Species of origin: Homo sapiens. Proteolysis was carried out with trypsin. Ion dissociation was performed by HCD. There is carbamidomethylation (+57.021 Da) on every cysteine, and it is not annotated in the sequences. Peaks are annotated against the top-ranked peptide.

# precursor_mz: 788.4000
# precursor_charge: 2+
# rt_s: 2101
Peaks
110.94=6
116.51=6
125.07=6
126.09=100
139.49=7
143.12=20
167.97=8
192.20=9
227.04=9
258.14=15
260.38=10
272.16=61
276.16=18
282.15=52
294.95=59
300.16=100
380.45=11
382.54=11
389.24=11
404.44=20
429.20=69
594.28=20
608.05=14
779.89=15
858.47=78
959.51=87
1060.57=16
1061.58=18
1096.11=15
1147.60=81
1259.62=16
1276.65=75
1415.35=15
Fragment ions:
- 143.12: a1
- 258.14: y2-H2O
- 272.16: a2
- 276.16: y2
- 282.15: b2-H2O
- 300.16: b2
- 389.24: y3
- 429.20: b3
- 594.28: b11++
- 779.89: precursor-NH3++
- 858.47: y8
- 959.51: y9
- 1060.57: y10
- 1061.58: y10 isotope
- 1147.60: y11
- 1259.62: y12-NH3
- 1276.65: y12
Sequences that fit:
#1 (+42.01)-KEESTTGNANLLEK: 99%
Modifications: acetylation on the N-terminus | Elemental formula: C65H110N18O27 | Calculated monoisotopic mass: 1574.7788 Da | Mass error: +4.2 ppm | Matched intensity: 71% | Species: Homo sapiens | Order not shown by the fragments: K1-E2, G7-L11, E13-K14